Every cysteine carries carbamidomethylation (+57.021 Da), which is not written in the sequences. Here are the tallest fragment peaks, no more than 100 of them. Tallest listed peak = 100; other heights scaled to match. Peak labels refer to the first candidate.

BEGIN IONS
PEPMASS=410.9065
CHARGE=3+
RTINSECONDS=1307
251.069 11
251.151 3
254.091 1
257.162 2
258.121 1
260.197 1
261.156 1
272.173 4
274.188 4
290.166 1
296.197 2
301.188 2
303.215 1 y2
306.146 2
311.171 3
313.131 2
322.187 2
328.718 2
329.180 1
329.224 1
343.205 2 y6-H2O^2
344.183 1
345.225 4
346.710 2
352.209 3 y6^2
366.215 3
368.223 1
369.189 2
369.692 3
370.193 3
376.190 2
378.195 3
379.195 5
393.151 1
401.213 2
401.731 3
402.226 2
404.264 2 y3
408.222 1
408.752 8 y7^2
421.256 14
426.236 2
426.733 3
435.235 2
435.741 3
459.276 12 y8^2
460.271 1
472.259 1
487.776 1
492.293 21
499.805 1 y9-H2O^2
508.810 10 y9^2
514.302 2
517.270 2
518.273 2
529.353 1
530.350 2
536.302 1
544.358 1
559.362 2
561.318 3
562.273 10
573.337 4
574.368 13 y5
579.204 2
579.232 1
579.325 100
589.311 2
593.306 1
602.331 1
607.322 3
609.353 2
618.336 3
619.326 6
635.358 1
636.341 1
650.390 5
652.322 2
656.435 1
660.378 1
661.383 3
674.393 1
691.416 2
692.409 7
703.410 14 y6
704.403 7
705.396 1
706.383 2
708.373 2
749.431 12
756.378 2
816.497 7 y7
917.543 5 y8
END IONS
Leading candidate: DVVTLEGITKR (very strong, 99%)
Modified residues: none
Chemical formula: C53H95N15O18
Calculated monoisotopic mass: 1229.6980 Da
Bonds covered: 7 of 10
Observed mass: 1229.698 Da
Order not shown by the fragments: D1-V2, G7-I8, K10-R11
Looks chimeric with: AGISAFVR, 2+, precursor 410.74. Ions: y2 274.188, b4 329.180, y3 421.256, y4 492.293, y5 579.325, y6 692.409, y7 749.431

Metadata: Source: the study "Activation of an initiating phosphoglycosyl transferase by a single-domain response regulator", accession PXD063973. Species sampled: Myxococcus xanthus DK 1622. Conditions of this sample: strain: DK1622 background; material: cells. Enzyme: trypsin. Peptides were fragmented with HCD and the spectra were recorded on Orbitrap Exploris 480.